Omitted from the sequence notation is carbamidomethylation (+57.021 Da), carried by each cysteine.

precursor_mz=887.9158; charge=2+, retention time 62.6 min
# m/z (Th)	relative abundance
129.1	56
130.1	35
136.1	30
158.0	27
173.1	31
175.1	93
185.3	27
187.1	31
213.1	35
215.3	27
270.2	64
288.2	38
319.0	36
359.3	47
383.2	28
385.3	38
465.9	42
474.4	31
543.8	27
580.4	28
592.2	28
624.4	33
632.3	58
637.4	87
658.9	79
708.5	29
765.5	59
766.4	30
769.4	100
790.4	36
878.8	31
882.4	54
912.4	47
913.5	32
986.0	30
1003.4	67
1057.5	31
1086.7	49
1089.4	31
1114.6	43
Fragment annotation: 175.1 is y1 +R; 359.3 is y3 +LA; 474.4 is y4 +D; 632.3 is y6 +TG; 769.4 is y7 +H; 882.4 is y8 +L; 1086.7 is y10 +GF; 543.8 is y10(2+); 658.9 is y12(2+) +DD; 765.5 is b14(2+); 158.0 is y1-NH3; 592.2 is y11-H2O(2+); 213.1 is b2-H2O; 878.8 is precursor-H2O(2+)
Proposed peptide: ETIDDDGFLHTGDLAR, 99%
Modifications: none
Molecular formula: C75H115N21O29
Precursor mass error: +0.1 ppm
Intensity explained: 42%
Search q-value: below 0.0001
Protein: 4-coumarate CoA ligase (MSMEI_2300, I7FB52)
Protein's organism: Mycolicibacterium smegmatis
Measured neutral mass: 1773.817 Da
Residues the ladder does not order: E1-D4, G7-F8, T11-G12

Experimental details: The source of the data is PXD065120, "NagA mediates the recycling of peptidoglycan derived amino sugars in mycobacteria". The sample was obtained from Mycolicibacterium smegmatis. The sample: material: whole cells; medium: Middlebrook 7H9; time: mid-exponential phase (OD600 0.8); genotype: wild type. The protein sample was treated with trypsin for digestion. Instrument used: Orbitrap Fusion. Fragment tolerance: 0.5 m/z.